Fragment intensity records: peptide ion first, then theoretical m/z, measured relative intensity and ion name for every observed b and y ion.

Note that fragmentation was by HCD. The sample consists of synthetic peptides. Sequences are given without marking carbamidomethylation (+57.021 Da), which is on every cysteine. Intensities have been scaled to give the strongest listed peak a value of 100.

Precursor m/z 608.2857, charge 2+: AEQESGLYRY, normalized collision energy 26
182.081	5	y1+
201.087	49	b2+
329.146	31	b3+
336.179	1	y5++
338.182	23	y2+
379.695	7	y6++
444.217	1	y7++
458.188	19	b4+
501.246	51	y3+
508.246	55	y8++
517.749	12	b9++
545.220	9	b5+
572.767	5	y9++
602.242	2	b6+
614.330	15	y4+
671.351	61	y5+
715.326	5	b7+
758.383	100	y6+
878.389	3	b8+
887.426	81	y7+
1015.484	58	y8+
1034.490	3	b9+
1144.527	1	y9+

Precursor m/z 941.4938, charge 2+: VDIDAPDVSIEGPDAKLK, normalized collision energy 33
147.113	10	y1+
215.103	26	b2+
260.197	11	y2+
388.292	4	y3+
443.214	16	b4+
459.329	18	y4+
514.251	13	b5+
671.409	16	y6+
684.872	29	y13++
720.391	4	y14++
728.430	45	y7+
857.473	30	y8+
912.431	5	b9+
970.557	20	y9+
1057.589	52	y10+
1156.657	16	y11+
1271.684	12	y12+
1368.737	100	y13+
1439.774	11	y14+
1554.801	5	y15+

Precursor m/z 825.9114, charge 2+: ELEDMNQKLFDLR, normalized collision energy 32
175.119	15	y1+
243.134	11	b2+
288.203	100	y2+
372.177	3	b3+
403.230	9	y3+
487.203	5	b4+
517.293	3	y8++
550.298	19	y4+
582.813	6	y9++
640.327	7	y10++
663.382	21	y5+
704.848	10	y11++
732.287	2	b6+
761.390	7	y12++
791.477	15	y6+
860.345	2	b7+
919.536	11	y7+
1033.579	18	y8+
1101.525	3	b9+
1164.619	7	y9+
1279.646	11	y10+
1363.620	8	b11+
1408.689	9	y11+

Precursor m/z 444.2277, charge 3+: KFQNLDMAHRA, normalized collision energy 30
192.111	12	y3++
227.630	18	y4++
246.156	15	y2+
259.640	2	b4++
276.171	5	b2+
293.150	30	y5++
316.182	3	b5++
350.663	10	y6++
373.695	4	b6++
383.215	70	y3+
404.229	16	b3+
407.205	7	y7++
439.215	12	b7++
454.252	100	y4+
464.227	11	y8++
518.272	36	b4+
528.256	12	y9++
585.293	70	y5+
601.790	22	y10++
631.356	13	b5+
700.320	53	y6+
746.383	47	b6+
813.404	7	y7+
877.424	7	b7+
927.447	13	y8+

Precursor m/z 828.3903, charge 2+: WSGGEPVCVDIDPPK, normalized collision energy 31
147.113	3	y1+
244.166	14	y2+
274.119	9	b2+
341.218	100	y3+
388.162	3	b4+
456.245	8	y4+
517.204	9	b5+
569.329	4	y5+
570.292	12	y10++
684.356	11	y6+
713.325	2	b7+
783.425	4	y7+
873.356	1	b8+
943.455	17	y8+
1087.451	1	b10+
1139.577	51	y10+
1268.619	2	y11+
1315.562	2	b12+
1325.641	3	y12+
1382.662	8	y13+
1469.694	5	y14+

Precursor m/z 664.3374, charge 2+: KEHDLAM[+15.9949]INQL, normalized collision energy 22
132.102	1	y1+
258.145	2	b2+
260.160	13	y2+
374.203	13	y3+
395.204	7	b3+
421.197	4	b7++
477.739	3	b8++
487.287	5	y4+
510.231	6	b4+
534.761	16	b9++
598.790	100	b10++
623.315	13	b5+
634.323	7	y5+
694.352	13	b6+
705.360	6	y6+
818.444	2	y7+
841.387	13	b7+
933.471	2	y8+
954.471	25	b8+
1068.514	21	b9+
1070.530	3	y9+
1196.573	1	b10+
1199.573	1	y10+